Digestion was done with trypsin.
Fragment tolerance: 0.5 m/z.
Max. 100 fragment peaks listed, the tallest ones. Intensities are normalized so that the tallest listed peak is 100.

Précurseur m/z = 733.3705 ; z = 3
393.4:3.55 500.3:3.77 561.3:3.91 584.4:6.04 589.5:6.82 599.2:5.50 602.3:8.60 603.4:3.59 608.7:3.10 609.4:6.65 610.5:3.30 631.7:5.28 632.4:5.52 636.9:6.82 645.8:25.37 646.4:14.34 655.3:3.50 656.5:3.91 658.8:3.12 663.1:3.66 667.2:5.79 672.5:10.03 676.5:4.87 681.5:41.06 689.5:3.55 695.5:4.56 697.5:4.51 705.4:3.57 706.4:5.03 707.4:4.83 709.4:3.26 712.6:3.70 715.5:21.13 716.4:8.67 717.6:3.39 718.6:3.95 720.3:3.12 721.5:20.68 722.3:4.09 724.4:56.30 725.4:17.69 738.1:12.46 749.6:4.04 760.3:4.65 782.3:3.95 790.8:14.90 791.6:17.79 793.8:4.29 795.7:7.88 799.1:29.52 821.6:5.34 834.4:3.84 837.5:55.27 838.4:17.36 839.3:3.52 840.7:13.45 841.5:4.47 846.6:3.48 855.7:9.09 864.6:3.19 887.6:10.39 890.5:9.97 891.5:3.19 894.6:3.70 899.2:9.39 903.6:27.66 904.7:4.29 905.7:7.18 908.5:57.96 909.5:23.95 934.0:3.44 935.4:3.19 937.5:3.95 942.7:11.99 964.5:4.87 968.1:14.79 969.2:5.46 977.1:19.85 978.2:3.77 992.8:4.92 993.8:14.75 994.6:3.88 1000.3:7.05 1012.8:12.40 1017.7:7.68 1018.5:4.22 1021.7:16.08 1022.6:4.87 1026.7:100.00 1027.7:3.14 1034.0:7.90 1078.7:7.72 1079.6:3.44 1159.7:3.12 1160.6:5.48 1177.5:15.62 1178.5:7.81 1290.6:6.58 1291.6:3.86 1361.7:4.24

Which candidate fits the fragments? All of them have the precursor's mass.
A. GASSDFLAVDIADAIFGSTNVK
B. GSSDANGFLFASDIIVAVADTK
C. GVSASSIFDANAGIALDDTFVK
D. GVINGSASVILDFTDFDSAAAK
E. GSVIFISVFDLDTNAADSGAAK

Answer: C
b and y ions matched to peaks: 4 for A, 5 for B, 20 for C, 5 for D and 5 for E.

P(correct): 0.99
Marked peaks:
- y5, 609.4
- y6, 724.4
- y7, 837.5
- y8, 908.5
- y12^2+, 632.4
- y15^2+, 799.1
- y16^2+, 855.7
- y17^2+, 899.2
- y18^2+, 942.7
- b7, 602.3
- b10, 935.4
- b13, 1177.5
- b14, 1290.6
- b14^2+, 645.8
- b15, 1361.7
- b15^2+, 681.5
- b16^2+, 738.1
- b19^2+, 903.6
- b20^2+, 977.1
- b21^2+, 1026.7
- y6-18, 706.4
- y20-18^2+, 1012.8
- b7-18, 584.4
- b15-18^2+, 672.5
- b20-18^2+, 968.1
- a8, 721.5
- y9 or y20^2+, 1021.7
- b7 13C, 603.4
- y5 13C, 610.5
- y7 13C, 838.4
- y8 13C, 909.5
- b13 13C, 1178.5
- b14 13C, 1291.6